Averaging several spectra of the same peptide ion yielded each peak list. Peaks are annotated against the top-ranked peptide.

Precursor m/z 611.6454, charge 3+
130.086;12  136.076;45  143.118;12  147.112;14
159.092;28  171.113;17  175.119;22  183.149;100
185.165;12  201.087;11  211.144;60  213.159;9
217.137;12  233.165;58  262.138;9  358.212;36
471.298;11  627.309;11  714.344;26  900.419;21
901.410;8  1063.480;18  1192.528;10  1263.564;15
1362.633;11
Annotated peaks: 147.112: y1 +K | 262.138: y2 +D | 627.309: y5 +HEV | 714.344: y6 +S | 900.419: y7 +W | 1063.480: y8 +Y | 1192.528: y9 +E | 1263.564: y10 +A | 1362.633: y11 +V | 211.144: b2 +PL | 358.212: b3 +F | 471.298: b4 +I | 130.086: y1-NH3 | 183.149: a2 | 143.118: int(VA-CO) | 171.113: int(VA) | 185.165: int(IV-CO) | 201.087: int(AE) | 213.159: int(IV) | 136.076: imm. Y | 159.092: imm. W | 901.410: y7 isotope
Top hit: PLFIVAEYWSHEVDK - 99%
Protein match: Cytoplasmic alpha-amylase (amyA, P26612)
Location: 259-273
Order not fixed by the main ion series: P1-L2, H11-V13

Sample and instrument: Species: Escherichia coli. Fragment ions were generated by HCD.